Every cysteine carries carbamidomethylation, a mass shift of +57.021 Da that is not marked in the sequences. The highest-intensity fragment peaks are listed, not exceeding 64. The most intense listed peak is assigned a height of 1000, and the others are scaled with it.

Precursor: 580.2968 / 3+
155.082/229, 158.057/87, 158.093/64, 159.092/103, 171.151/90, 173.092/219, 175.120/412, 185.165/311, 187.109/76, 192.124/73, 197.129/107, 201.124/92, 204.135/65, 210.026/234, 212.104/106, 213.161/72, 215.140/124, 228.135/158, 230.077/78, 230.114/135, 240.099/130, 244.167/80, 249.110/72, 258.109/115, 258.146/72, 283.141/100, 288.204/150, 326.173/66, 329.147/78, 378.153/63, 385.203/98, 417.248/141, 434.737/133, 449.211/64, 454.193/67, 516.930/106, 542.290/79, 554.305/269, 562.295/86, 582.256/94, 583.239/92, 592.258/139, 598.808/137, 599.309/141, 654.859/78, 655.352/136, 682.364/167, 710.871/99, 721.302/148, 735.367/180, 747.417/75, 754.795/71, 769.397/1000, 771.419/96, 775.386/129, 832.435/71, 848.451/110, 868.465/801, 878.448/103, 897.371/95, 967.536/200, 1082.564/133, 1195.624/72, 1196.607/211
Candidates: {"ATQEINN[Deamidated]VVSQHELR": "probable, 90%", "ATQEIN[Deamidated]NVVSQHELR": "unlikely, 10%"}
The fragments leave the site open.
Modified residues: deamidation on N7; Theoretical neutral mass: 1737.8646 Da; Mass error: +2.3 ppm; Intensity explained: 62%; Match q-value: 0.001; Protein: ATP synthase subunit b, chloroplastic (atpF, Q8HTL5); Location: 99-113; Taxon: Chlamydomonas reinhardtii; Precursor neutral mass: 1737.869 Da; Order taken from the database: A1-T2, Q3-E4
Marked peaks (best match):
155.082/229 = b2-H2O, 158.057/87 = n/a, 158.093/64 = y1-NH3, 159.092/103 = n/a, 171.151/90 = n/a, 173.092/219 = b2, 175.120/412 = y1, 185.165/311 = n/a, 187.109/76 = int. VS, 192.124/73 = n/a, 197.129/107 = n/a, 201.124/92 = n/a, 204.135/65 = n/a, 210.026/234 = n/a, 212.104/106 = int. TQ-H2O, 213.161/72 = n/a, 215.140/124 = n/a, 228.135/158 = int. IN, 230.077/78 = int. NN[Deamidated], 230.114/135 = int. TQ, 240.099/130 = int. QE-H2O, 244.167/80 = n/a, 249.110/72 = n/a, 258.109/115 = int. QE, 258.146/72 = n/a, 283.141/100 = b3-H2O, 288.204/150 = y2, 326.173/66 = n/a, 329.147/78 = int. NN[Deamidated]V, 378.153/63 = n/a, 385.203/98 = y6++, 417.248/141 = y3, 434.737/133 = y7++, 449.211/64 = n/a, 454.193/67 = n/a, 516.930/106 = n/a, 542.290/79 = n/a, 554.305/269 = y4, 562.295/86 = n/a, 582.256/94 = n/a, 583.239/92 = n/a, 592.258/139 = n/a, 598.808/137 = y10++, 599.309/141 = y10++ M+1, 654.859/78 = n/a, 655.352/136 = y11++, 682.364/167 = y5, 710.871/99 = y12-H2O++, 721.302/148 = n/a, 735.367/180 = n/a, 747.417/75 = n/a, 754.795/71 = n/a, 769.397/1000 = y6, 771.419/96 = n/a, 775.386/129 = y13-NH3++, 832.435/71 = n/a, 848.451/110 = n/a, 868.465/801 = y7, 878.448/103 = n/a, 897.371/95 = n/a, 967.536/200 = y8, 1082.564/133 = y9, 1195.624/72 = n/a, 1196.607/211 = y10

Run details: Sample species: Chlamydomonas reinhardtii. Cleavage enzyme: trypsin. Which instrument? Orbitrap Exploris 480.